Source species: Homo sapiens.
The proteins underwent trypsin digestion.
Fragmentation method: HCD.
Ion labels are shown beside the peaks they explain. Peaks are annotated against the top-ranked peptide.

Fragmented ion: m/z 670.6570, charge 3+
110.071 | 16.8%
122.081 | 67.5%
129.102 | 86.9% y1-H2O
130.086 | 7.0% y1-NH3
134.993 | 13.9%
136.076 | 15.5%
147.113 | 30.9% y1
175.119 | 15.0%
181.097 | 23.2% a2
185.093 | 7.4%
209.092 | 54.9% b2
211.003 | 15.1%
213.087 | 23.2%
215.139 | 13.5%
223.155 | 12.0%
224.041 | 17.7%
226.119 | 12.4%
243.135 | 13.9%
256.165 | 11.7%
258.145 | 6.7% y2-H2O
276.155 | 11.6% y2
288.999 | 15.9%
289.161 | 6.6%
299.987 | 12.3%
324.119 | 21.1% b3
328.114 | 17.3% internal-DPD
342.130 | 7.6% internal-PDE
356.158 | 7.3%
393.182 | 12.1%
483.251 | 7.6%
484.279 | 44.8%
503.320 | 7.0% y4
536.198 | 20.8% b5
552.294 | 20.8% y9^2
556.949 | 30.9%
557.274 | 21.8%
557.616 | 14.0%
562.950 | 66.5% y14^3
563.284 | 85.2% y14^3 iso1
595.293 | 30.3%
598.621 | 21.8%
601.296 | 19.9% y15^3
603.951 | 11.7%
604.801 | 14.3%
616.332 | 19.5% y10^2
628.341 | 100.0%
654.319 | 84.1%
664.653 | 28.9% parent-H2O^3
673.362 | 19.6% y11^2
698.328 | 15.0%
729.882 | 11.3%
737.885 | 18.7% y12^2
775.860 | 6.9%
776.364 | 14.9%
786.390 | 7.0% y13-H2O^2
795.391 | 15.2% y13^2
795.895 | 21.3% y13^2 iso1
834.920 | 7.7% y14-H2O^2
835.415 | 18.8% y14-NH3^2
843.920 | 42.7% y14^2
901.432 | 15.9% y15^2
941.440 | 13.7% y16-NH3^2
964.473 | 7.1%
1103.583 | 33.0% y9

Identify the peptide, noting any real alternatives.
#1 [-17.0265]-QPDPDENKPMEDKVKEK: 99%